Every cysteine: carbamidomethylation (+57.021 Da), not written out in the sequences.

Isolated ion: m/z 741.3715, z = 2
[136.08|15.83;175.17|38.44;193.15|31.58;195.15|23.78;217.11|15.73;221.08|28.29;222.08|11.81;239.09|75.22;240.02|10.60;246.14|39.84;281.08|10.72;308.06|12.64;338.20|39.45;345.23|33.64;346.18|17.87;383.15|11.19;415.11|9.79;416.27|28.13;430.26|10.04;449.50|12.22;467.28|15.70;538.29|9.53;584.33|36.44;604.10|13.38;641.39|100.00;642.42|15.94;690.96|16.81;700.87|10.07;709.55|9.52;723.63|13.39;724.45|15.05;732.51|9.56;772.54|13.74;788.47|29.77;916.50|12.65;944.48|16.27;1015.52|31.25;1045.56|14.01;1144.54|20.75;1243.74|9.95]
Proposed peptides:
- THVEAGDAQIVDAR	99%
Mass error: +1.0 ppm; Stretches of unproven order: G6-D7, A8-D12
Fragment annotation: y1 +R = 175.17, y2 +A = 246.14, y7 = 772.54, y9 +GD = 944.48, y10 +A = 1015.52, y11 +E = 1144.54, y12 +V = 1243.74, y13(2+) +H = 690.96, b2 +TH = 239.09, b3 +V = 338.20, b4 +E = 467.28, b5 +A = 538.29, b2-H2O = 221.08, parent-H2O(2+) = 732.51

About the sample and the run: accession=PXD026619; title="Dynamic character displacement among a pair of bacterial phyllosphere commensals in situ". The study covers Rhizobium sp. Leaf68 and Sphingomonas sp. Leaf257. The digest was prepared with trypsin. Instrument = Orbitrap Fusion; fragmentation = HCD. Expect fragment mass errors of up to 0.5 m/z.